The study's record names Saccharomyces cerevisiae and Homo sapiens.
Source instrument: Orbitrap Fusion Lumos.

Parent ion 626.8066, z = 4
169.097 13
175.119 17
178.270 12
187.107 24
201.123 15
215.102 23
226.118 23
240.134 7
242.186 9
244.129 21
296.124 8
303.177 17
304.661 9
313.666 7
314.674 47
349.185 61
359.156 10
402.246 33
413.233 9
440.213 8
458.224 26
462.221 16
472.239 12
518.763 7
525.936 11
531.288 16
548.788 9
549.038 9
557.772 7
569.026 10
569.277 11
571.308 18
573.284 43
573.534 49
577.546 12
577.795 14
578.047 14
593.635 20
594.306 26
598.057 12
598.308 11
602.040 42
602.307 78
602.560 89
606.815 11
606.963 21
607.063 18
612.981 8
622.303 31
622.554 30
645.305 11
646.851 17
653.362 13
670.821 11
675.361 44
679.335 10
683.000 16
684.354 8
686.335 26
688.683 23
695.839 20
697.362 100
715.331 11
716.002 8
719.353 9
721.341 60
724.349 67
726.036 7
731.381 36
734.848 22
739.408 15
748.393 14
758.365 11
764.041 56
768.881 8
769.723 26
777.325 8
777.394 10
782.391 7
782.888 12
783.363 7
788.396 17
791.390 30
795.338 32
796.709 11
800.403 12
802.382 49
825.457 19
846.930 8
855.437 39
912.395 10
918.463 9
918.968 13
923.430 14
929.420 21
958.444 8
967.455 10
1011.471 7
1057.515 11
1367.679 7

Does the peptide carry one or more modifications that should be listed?
The answer is yes: phosphorylation on S16.

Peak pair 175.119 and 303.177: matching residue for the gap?
The two peaks differ by 128.058; this matches glutamine (Q), residue mass 128.059.

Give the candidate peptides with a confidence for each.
{"VDKDIDNEKGPEQLKS[+79.9663]PEVQR": "very high"}

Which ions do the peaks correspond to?
175.119 [y(1)], 187.107 [a(2)], 215.102 [b(2)], 242.186 [internal LK], 244.129 [internal DK], 303.177 [y(2)], 314.674 [y(5)(2+)], 349.185 [y(6)-H3PO4(2+)], 359.156 [internal DKD], 402.246 [y(3)], 413.233 [y(7)-H3PO4(2+)], 440.213 [b(4)-H2O], 458.224 [b(4)], 462.221 [y(7)(2+)], 472.239 [internal DKDI], 518.763 [y(8)(2+)], 525.936 [y(13)(3+)], 531.288 [y(4)], 557.772 [b(10)(2+)], 571.308 [b(5)], 573.284 [y(19)(4+)], 573.534 [y(19)(4+) 13C], 602.040 [y(20)(4+)], 602.307 [parent-H3PO4(4+)], 602.560 [parent-H3PO4(4+) 13C], 606.963 [y(15)(3+)], 622.303 [parent-H2O(4+)], 622.554 [parent-NH3(4+)], 645.305 [y(16)(3+)], 646.851 [y(11)-H3PO4(2+)], 670.821 [b(12)(2+)], 675.361 [y(12)-H3PO4(2+)], 683.000 [y(17)(3+)], 686.335 [b(6)], 695.839 [y(11)(2+)], 697.362 [y(6)-H3PO4], 721.341 [y(18)(3+)], 724.349 [y(12)(2+)], 734.848 [b(13)(2+)], 739.408 [y(13)-H3PO4(2+)], 764.041 [y(19)(3+)], 777.325 [y(6)-H2O], 788.396 [y(13)(2+)], 791.390 [b(14)(2+)], 795.338 [y(6)], 802.382 [y(20)(3+)], 825.457 [y(7)-H3PO4], 846.930 [b(15)-NH3(2+)], 855.437 [b(15)(2+)], 912.395 [b(8)-NH3], 918.463 [y(16)-H3PO4(2+)], 918.968 [y(16)-H3PO4(2+) 13C], 923.430 [y(7)], 929.420 [b(8)], 958.444 [y(16)-H2O(2+)], 967.455 [y(16)(2+)], 1057.515 [b(9)]